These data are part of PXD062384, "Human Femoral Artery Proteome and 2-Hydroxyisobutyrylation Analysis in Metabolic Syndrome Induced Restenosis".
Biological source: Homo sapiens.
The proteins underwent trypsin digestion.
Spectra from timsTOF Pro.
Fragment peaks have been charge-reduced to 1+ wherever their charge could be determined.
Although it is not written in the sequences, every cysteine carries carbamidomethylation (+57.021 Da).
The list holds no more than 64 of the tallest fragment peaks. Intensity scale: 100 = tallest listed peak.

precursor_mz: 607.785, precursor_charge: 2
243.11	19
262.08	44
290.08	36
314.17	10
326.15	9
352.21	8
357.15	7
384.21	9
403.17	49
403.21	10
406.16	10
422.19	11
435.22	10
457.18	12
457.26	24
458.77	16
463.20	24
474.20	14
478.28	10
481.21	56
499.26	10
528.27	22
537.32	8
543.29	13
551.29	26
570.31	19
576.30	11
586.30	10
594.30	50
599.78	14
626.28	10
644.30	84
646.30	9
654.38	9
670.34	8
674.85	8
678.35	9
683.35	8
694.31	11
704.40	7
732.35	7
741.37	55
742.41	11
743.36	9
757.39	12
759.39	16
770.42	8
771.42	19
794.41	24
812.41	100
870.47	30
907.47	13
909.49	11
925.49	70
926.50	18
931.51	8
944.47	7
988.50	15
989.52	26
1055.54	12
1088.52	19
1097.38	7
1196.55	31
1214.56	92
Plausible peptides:
1. CELAFLHTSH (99%)
Modified residues: only the fixed ones; Calculated monoisotopic mass: 1213.5550 Da; Bond coverage: 6 of 9; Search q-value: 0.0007; Protein match: Methanethiol oxidase (SELENBP1, Q13228); Location: 131-140; Taxon: Homo sapiens; Measured neutral mass: 1213.555 Da
Peak identities: 243.11 -> y2+, 262.08 -> a2+, 290.08 -> b2+, 314.17 -> ELA internal, 326.15 -> y3-H2O+, 403.17 -> b3+, 463.20 -> y4-H2O+, 474.20 -> b4+, 481.21 -> y4+, 499.26 -> FLHT internal, 576.30 -> y5-H2O+, 594.30 -> y5+, 741.37 -> y6+, 794.41 -> y7-H2O+, 812.41 -> y7+, 907.47 -> y8-H2O+, 925.49 -> y8+, 1214.56 -> precursor+